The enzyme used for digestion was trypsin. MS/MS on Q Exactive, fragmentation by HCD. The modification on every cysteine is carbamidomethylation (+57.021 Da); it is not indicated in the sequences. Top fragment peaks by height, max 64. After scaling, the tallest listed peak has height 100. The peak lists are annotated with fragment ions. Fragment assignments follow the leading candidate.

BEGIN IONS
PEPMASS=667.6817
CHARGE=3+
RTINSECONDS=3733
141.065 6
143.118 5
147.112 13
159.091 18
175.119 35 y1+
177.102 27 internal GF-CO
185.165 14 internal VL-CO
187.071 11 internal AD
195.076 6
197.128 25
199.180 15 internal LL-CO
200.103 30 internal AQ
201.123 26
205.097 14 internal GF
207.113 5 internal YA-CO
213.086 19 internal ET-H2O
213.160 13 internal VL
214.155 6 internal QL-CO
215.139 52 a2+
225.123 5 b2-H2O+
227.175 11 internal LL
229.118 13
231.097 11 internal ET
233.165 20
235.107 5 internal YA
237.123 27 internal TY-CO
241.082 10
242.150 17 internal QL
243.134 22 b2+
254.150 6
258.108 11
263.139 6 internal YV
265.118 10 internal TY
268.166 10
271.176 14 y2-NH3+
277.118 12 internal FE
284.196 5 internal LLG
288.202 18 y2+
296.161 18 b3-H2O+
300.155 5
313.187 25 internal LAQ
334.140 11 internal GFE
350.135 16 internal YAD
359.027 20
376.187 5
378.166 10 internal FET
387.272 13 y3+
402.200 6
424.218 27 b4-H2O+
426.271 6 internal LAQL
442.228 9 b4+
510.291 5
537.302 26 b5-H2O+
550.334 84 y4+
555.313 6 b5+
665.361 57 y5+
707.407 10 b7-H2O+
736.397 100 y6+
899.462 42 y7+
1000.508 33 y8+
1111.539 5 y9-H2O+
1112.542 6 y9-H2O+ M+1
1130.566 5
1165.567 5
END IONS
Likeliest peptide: ELAQLLGFETYADYVLR (secure, 99%)
Mods: none | Elemental formula: C93H141N21O28 | Theoretical neutral mass: 2000.0255 Da | Error: -1.1 ppm | Share of listed intensity explained: 81% | Bond coverage: 11 of 16 | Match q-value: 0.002 | Measured neutral mass: 2000.023 Da | Order taken from the database: E1-L2, A3-Q4, L6-E9